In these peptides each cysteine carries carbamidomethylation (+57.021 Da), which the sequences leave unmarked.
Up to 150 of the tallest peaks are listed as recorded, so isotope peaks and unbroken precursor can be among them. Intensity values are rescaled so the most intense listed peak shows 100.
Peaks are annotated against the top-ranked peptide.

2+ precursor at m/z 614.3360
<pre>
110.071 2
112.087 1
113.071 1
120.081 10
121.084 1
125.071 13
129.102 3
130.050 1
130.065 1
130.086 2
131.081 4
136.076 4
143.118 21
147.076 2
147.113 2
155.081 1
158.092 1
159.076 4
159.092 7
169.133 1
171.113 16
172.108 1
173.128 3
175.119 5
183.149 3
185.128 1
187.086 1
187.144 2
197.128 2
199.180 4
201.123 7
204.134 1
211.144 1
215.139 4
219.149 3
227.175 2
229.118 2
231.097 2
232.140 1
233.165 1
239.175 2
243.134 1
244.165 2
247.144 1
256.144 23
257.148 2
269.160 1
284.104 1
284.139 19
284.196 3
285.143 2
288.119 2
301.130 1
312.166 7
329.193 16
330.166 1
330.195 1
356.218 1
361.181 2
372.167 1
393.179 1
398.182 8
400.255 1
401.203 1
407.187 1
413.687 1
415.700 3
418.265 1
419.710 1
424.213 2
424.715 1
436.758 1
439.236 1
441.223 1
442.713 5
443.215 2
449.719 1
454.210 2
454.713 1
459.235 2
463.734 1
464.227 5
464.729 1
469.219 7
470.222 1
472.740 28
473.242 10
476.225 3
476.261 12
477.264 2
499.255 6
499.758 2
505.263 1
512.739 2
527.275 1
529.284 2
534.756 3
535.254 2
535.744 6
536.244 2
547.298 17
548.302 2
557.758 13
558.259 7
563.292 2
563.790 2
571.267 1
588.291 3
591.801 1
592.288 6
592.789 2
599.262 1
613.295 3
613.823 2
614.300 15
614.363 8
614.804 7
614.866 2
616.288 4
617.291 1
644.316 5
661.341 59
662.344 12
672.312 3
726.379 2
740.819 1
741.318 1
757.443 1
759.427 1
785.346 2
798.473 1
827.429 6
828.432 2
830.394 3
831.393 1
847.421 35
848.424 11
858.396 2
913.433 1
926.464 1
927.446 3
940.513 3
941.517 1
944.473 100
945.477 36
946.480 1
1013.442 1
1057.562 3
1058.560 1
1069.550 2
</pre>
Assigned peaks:
- 175.119: y_1 +R
- 232.140: y_2 +G
- 329.193: y_3 +P
- 476.261: y_4 +F
- 547.298: y_5 +A
- 661.341: y_6 +N
- 847.421: y_7 +W
- 424.213: y_7(2+)
- 944.473: y_8 +P
- 472.740: y_8(2+)
- 1057.562: y_9 +I
- 529.284: y_9(2+)
- 171.113: b_2 +GI
- 284.196: b_3 +I
- 158.092: y_1-NH3
- 312.166: y_3-NH3
- 459.235: y_4-NH3
- 644.316: y_6-NH3
- 830.394: y_7-NH3
- 415.700: y_7-NH3(2+)
- 927.446: y_8-NH3
- 464.227: y_8-NH3(2+)
- 143.118: a_2
- 155.081: int(PG)
- 183.149: int(IP-CO)
- 199.180: int(II-CO)
- 211.144: int(IP)
- 227.175: int(II)
- 256.144: int(PW-CO)
- 284.139: int(PW)
- 301.130: int(WN)
- 372.167: int(WNA)
- 398.182: int(PWN)
- 469.219: int(PWNA)
- 616.288: int(PWNAF)
- 112.087: immonium R-NH3
- 120.081: immonium F
- 159.092: immonium W
- 121.084: immonium F M+1
- 257.148: int(PW-CO) M+1
- 285.143: int(PW) M+1
- 330.195: y_3 M+1
- 424.715: y_7(2+) M+1
- 464.729: y_8-NH3(2+) M+1
- 470.222: int(PWNA) M+1
- 473.242: y_8(2+) M+1
- 477.264: y_4 M+1
- 548.302: y_5 M+1
- 617.291: int(PWNAF) M+1
- 662.344: y_6 M+1
- 831.393: y_7-NH3 M+1
- 848.424: y_7 M+1
- 945.477: y_8 M+1
- 946.480: y_8 M+2
- 1058.560: y_9 M+1
Rank 1: GIIPWNAFPGR - very high
Precursor error: +1.2 ppm | Explained intensity: 69% | Bonds covered: 9 of 10 | Organism: Bos taurus | Precursor neutral mass: 1226.657 Da | Specificity: one end was not made by the enzyme | Order not fixed by the main ion series: G1-I2

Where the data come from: The sample was taken from Bos taurus. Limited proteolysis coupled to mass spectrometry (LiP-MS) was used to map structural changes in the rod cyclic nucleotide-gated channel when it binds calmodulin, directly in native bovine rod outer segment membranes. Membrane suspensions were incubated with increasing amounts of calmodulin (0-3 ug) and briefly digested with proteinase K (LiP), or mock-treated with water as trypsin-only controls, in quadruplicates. Conditions of this sample: material: rod outer segment membranes. Enzymatic digestion was performed using trypsin. MS/MS on Orbitrap Exploris 480, fragmentation by HCD.